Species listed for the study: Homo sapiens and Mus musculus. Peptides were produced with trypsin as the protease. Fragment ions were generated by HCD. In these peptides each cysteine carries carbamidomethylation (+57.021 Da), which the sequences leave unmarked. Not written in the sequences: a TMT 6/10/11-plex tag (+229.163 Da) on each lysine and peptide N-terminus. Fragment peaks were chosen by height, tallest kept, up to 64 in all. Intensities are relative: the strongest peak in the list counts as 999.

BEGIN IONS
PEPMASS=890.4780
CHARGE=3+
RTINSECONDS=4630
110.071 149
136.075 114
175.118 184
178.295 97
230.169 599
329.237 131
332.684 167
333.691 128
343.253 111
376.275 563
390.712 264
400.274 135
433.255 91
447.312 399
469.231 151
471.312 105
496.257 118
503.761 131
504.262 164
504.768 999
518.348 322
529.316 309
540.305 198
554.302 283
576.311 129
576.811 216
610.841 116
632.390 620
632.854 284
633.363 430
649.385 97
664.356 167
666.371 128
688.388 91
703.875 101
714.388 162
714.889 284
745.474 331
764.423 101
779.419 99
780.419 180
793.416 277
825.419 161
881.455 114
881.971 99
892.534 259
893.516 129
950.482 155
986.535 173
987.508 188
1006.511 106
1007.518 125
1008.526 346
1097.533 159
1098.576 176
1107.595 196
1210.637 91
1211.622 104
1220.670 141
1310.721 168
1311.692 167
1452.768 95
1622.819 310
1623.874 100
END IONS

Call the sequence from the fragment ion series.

The neutral mass calculated from the precursor m/z 890.4780 and charge 3+ is 2668.412 Da.

y fragments, read from the C-terminus, starting with one water and one proton (19.018):
y1 376.275: +357.257 = K(+229.16)
y2 447.312: +71.037 = A
y3 518.348: +71.036 = A
y4 632.390: +114.042 = N
y5 745.474: +113.084 = L/I
y6 892.534: +147.060 = F
Delta (MH+ - last y): 1776.89 = an unassigned stretch

Series: b; read from: N-terminus; start: a proton (1.007):
b1 343.253: +342.246 = L/I with the terminal +229.16
b2 400.274: +57.021 = G
b3 529.316: +129.042 = E
b4 666.371: +137.055 = H
b5 780.419: +114.048 = N
b7 1008.526: +228.107 = a gap, perhaps D + L/I, or E + V, or M + P
b8 1107.595: +99.069 = V
b9 1220.670: +113.075 = L/I

The complement of y 892.534 lies 557.22 from b 1220.670: an unassigned stretch

What the steps support is LGEHN{228.107}VL{557.22}FLNAAK; they leave the rest open. Read L as L or I.

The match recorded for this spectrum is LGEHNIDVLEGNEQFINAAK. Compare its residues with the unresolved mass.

Gap 228.107 -> ID (228.111)
Gap 557.22 -> EGNEQ (557.208)
Whole peptide: calculated 2668.423 Da, measured 2668.412.

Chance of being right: 0.99
Ions assigned:
- 110.071: immonium H
- 230.169: cleaved tag
- 333.691: b4++
- 343.253: b1
- 376.275: y1
- 390.712: b5++
- 400.274: b2
- 447.312: y2
- 496.257: b7-NH3++
- 504.768: b7++
- 518.348: y3
- 529.316: b3
- 554.302: b8++
- 610.841: b9++
- 632.390: y4
- 666.371: b4
- 703.875: b11++
- 745.474: y5
- 780.419: b5
- 825.419: b13++
- 892.534: y6
- 1008.526: b7
- 1107.595: b8
- 1220.670: b9